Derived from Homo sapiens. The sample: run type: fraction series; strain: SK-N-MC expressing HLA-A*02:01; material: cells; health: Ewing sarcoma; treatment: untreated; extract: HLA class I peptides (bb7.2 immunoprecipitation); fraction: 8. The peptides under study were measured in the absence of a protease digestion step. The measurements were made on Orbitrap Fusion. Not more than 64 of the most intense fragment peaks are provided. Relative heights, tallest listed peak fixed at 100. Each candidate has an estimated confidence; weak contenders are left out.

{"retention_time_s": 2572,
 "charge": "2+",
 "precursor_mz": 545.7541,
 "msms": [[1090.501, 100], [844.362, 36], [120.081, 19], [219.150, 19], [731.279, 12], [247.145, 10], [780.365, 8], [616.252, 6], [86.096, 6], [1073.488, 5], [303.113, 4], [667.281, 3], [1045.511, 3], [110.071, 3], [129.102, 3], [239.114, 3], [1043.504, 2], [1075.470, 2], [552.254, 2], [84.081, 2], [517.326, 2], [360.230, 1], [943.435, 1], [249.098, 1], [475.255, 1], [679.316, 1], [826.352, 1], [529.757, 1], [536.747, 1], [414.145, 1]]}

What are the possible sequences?
1. FVLDGQQHM(ox) - 0.99

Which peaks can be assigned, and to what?
y2 (303.11), y5 (616.25), y6 (731.28), y7 (844.36), y8 (943.44), b2 (247.15), b3 (360.23), b4 (475.26), y2-CH4SO (239.11), y3-NH3 (414.15), y5-CH4SO (552.25), y6-CH4SO (667.28), y7-CH4SO (780.37), y7-H2O (826.35), a2 (219.15), p-H2O++ (536.75), p (1090.50), Imm-L/I (86.10), Imm-H (110.07), Imm-F (120.08)

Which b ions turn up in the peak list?
b2, b3 and b4.

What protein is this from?
Homeobox protein Meis2 (MEIS2, O14770), residues 369 to 377.

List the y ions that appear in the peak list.
y2, y5, y6, y7 and y8.

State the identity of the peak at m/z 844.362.
Ion: y7. m/z: 844.362. Corresponds to the last 7 residues (LDGQQHM), charge 1+.